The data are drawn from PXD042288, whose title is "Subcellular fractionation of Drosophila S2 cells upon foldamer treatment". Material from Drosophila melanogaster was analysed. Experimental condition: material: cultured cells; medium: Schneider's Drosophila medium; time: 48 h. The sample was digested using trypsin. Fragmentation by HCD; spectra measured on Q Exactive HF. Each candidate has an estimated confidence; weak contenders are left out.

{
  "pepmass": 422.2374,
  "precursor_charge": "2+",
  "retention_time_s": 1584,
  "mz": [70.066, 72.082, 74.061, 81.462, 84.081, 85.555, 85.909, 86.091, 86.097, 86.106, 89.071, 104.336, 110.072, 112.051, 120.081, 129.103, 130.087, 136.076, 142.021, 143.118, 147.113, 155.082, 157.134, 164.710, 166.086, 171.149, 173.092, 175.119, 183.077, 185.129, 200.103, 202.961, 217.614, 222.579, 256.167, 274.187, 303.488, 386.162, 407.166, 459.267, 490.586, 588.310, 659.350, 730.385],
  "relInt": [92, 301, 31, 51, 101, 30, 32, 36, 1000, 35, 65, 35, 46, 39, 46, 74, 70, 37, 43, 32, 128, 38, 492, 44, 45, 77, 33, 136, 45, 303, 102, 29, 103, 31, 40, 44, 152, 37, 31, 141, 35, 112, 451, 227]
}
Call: LAAENAVR
Probability: 99%
Not ruled out: -
Modifications: none; Molecular formula: C35H62N12O12; Theoretical neutral mass: 842.4610 Da; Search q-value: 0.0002; Protein match: Eukaryotic translation initiation factor 3 subunit H (eIF3h, Q9U9Q4); Observed mass: 842.460 Da; Order not fixed by the main ion series: N5-A6
Ions assigned: 72.08 imm(V) | 86.10 imm(L/I) | 157.13 a2 | 175.12 y1 | 185.13 b2 | 256.17 b3 | 274.19 y2 | 459.27 y4 | 588.31 y5 | 659.35 y6 | 730.39 y7